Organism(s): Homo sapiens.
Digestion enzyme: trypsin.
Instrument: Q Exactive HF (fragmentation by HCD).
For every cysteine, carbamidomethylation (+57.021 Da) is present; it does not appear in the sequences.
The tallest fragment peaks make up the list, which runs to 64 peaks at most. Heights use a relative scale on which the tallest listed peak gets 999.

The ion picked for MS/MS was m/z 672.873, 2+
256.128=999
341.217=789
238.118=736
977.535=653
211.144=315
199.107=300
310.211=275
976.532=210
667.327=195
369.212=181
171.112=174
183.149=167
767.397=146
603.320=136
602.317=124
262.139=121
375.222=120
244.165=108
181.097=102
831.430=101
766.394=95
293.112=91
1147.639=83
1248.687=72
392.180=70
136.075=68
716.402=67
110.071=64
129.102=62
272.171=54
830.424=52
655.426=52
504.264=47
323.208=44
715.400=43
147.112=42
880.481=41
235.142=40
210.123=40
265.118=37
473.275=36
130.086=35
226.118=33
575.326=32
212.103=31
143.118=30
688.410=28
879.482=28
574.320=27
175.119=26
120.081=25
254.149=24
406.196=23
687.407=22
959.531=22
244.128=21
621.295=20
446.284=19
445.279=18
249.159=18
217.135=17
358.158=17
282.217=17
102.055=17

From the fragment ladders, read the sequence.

Precursor (2+) at m/z 672.873: neutral mass 1343.731 Da.

y ladder from the C-terminus, baseline water + proton = 19.018:
y1 147.112: +128.094 = K
y2 262.139: +115.027 = D
y3 375.222: +113.083 = L/I
y4 504.264: +129.042 = E
y5 667.327: +163.063 = Y
y6 766.394: +99.067 = V
y7 879.482: +113.088 = L/I
y8 976.532: +97.050 = P
Interval from the last y ion to the full peptide (MH+): 368.21 = a gap of unknown composition

b series, N-terminal end first, starting from the mass of a proton (1.007):
b2 199.107: +198.100 = maybe P + T; order not shown
b3 256.128: +57.021 = G
b4 369.212: +113.084 = L/I

Combined: [gap 198.100]GLPLVYELDK. These steps give only the mass of each gap. Mass does not tell L from I, so L stands for either.

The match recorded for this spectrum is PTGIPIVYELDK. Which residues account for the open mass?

198.100 Da is PT, whose residues add up to 198.100.
The peptide's calculated mass is 1343.734 Da.

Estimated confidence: almost certain
Assigned peaks:
102.055	E immonium
129.102	y1-H2O+
130.086	y1-NH3+
136.075	Y immonium
147.112	y1+
171.112	a2+
181.097	b2-H2O+
183.149	internal IP-CO
199.107	b2+
211.144	internal IP
238.118	b3-H2O+
244.128	y2-H2O+
256.128	b3+
262.139	y2+
265.118	internal YE-CO
293.112	internal YE
310.211	internal PIV
341.217	a4+
358.158	internal ELD
369.212	b4+
375.222	y3+
392.180	internal VYE
406.196	internal YEL
473.275	internal PIVY
504.264	y4+
602.317	internal PIVYE
667.327	y5+
715.400	internal PIVYEL
766.394	y6+
879.482	y7+
976.532	y8+